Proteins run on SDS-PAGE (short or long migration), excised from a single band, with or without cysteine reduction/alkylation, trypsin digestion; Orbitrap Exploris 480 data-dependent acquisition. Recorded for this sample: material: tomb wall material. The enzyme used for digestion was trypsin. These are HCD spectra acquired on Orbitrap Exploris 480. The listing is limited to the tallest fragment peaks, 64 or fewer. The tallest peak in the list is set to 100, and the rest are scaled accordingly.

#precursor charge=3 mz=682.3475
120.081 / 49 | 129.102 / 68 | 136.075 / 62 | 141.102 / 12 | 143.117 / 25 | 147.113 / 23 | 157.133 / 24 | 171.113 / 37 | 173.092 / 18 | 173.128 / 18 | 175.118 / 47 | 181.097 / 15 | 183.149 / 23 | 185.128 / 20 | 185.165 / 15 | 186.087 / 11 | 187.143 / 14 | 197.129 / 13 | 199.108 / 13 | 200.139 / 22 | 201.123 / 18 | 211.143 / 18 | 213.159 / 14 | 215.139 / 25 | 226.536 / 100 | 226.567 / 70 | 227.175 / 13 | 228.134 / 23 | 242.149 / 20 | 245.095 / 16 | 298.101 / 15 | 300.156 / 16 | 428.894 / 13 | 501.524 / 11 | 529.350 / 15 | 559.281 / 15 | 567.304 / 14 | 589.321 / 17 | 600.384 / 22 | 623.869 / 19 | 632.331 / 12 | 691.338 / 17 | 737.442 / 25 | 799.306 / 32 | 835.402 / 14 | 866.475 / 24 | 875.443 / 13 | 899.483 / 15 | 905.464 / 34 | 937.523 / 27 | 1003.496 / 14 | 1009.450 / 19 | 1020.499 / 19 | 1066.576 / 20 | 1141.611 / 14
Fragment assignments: 175.118 [y1 +R], 529.350 [y5], 600.384 [y6 +A], 737.442 [y7 +H], 866.475 [y8 +E], 937.523 [y9 +A], 623.869 [y12²⁺ +PLV], 298.101 [b2 +HC(cam)], 799.306 [b7], 1009.450 [b9 +PL]
Rank 1: HC(cam)DVATDPLVAEHAALVAR (prob. 0.99)
Chemical formula: C87H141N27O28S; Calculated mass: 2044.0160 Da; Explained intensity: 19%; Cleavages seen: 9 of 18; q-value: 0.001; Neutral mass: 2044.021 Da